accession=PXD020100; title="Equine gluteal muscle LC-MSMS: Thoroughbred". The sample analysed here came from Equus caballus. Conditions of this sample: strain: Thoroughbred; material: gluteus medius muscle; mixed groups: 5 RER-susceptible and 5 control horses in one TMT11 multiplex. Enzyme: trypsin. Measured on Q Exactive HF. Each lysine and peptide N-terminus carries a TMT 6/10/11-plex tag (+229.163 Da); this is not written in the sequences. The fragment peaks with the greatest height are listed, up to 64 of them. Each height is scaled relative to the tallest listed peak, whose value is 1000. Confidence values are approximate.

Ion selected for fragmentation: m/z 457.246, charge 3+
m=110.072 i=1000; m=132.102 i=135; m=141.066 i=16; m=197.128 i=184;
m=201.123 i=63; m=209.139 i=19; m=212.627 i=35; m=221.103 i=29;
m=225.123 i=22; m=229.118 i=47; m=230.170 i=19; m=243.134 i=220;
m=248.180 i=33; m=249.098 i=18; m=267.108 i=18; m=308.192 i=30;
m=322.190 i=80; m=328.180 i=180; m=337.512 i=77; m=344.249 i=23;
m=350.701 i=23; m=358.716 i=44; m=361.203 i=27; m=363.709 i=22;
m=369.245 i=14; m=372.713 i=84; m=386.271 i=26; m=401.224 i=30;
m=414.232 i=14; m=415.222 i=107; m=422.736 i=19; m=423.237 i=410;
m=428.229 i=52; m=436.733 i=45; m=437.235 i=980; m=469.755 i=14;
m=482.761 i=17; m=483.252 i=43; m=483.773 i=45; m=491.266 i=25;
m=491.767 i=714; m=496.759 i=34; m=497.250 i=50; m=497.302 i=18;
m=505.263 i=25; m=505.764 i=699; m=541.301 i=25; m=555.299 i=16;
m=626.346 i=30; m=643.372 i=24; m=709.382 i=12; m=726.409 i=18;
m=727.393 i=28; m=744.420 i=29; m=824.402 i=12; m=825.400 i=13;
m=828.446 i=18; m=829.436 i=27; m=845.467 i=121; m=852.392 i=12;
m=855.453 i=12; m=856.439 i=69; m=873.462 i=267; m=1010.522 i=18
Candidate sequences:
  RQETEHVEL - firm, 99%
Formula: C55[13C]4H97N16[15N]O20
Calculated mass: 1368.7200 Da
Share of listed intensity explained: 64%
Bond coverage: 7 of 8
Order taken from the database: Q2-E3
Labelled peaks: 110.072 imm H, 437.235 b5 2+, 505.764 b6 2+, 873.462 b5, 243.134 y2-H2O, 132.102 y1, 845.467 a5, 372.713 b4 2+, 322.190 b3 2+, 856.439 b5-NH3, 201.123 internal VE-CO, 428.229 b5-H2O 2+, 497.250 b6-NH3 2+, 229.118 internal VE, 496.759 b6-H2O 2+, 626.346 b3-NH3, 744.420 b4, 727.393 b4-NH3, 386.271 b1, 643.372 b3, 363.709 b4-H2O 2+, 230.170 tag ion, 1010.522 b6, 497.302 b2-NH3, 249.098 internal EH-H2O, 267.108 internal EH, 726.409 b4-H2O, 555.299 b7 2+, 855.453 b5-H2O